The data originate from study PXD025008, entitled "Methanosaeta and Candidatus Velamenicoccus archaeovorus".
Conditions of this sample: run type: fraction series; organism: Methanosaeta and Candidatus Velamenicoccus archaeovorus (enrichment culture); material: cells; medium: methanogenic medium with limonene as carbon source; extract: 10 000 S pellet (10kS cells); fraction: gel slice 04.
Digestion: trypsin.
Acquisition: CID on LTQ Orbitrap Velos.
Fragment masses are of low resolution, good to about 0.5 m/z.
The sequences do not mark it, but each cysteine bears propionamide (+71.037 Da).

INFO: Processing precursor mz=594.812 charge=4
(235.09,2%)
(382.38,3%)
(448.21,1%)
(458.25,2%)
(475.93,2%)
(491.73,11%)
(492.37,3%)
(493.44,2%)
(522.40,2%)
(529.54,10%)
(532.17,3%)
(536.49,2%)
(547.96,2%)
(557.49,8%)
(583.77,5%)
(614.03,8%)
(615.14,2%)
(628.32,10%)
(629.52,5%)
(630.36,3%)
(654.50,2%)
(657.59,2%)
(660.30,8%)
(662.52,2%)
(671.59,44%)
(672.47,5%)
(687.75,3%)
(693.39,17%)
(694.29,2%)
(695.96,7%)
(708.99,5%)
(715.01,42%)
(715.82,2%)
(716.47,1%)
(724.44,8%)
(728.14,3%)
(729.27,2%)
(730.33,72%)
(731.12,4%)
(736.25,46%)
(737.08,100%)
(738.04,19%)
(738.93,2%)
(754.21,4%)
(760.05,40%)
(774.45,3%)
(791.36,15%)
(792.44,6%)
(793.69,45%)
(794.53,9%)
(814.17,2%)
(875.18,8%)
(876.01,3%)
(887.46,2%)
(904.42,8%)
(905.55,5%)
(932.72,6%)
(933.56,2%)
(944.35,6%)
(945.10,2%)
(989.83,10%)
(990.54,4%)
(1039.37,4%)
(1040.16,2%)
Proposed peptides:
#1 VAEVNDYLMDLYIHNKPITK (high, 99%)
Calculated monoisotopic mass: 2375.2195 Da
Matched intensity: 61%
Bonds covered: 10 of 19
Precursor neutral mass: 2375.219 Da
Order taken from the database: N5-D6, Y12-K20
Annotated peaks: y12+++ = 491.73, y13+++ = 529.54, y9++ = 557.49, y10++ = 614.03, b6 = 628.32, b6 isotope = 629.52, y16+++ = 660.30, y11++ = 671.59, y17+++ = 693.39, y18+++ = 736.25, y12++ = 737.08, y19+++ = 760.05, b7 = 791.36, b7 isotope = 792.44, y13++ = 793.69, y14++ = 875.18, b8 = 904.42, b8 isotope = 905.55, y16++ = 989.83